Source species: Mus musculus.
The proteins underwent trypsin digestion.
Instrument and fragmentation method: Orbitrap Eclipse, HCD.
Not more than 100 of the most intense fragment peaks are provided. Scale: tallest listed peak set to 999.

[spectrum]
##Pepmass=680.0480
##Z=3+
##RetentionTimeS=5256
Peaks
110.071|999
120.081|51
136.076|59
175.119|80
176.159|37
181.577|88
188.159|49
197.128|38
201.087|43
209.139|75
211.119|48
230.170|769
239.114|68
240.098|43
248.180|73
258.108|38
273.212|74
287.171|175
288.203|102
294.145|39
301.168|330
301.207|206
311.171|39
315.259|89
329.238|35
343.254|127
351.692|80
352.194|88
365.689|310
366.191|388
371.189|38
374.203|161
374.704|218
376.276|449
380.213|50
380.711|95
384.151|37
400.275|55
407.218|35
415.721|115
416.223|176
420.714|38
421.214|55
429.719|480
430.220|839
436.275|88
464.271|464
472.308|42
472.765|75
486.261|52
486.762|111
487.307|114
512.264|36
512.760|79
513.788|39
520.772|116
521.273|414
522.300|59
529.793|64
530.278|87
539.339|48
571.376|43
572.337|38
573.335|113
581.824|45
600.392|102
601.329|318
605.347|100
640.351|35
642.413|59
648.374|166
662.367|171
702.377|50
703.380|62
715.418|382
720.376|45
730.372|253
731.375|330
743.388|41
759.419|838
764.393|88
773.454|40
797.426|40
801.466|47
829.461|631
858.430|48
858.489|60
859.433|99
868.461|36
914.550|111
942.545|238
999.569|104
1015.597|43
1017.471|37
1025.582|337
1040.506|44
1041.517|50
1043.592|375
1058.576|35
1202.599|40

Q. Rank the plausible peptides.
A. (tmt)-IGSLDNITHVPGGGN(deam)K(tmt)
Reliability: 95%
Close rivals: none in contention

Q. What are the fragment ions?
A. 110.07 immonium H, 230.17 intact tag, 311.17 int. VPGG, 315.26 a1+, 343.25 b1+, 376.28 y1+, 380.21 y6++, 384.15 int. PGGGN(deam), 400.28 b2+, 487.31 b3+, 581.82 b9-H2O++, 600.39 b4+, 605.35 y4+, 662.37 y5+, 715.42 b5+, 759.42 y6+, 801.47 a6+, 829.46 b6+, 858.49 y7+, 914.55 a7+, 942.55 b7+, 1015.60 a8+, 1025.58 b8-H2O+, 1043.59 b8+

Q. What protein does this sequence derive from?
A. Microtubule-associated protein tau (Mapt, P10637), residues 646 to 661.

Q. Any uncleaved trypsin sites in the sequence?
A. None present.

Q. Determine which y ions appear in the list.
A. y1, y4, y5, y6 and y7.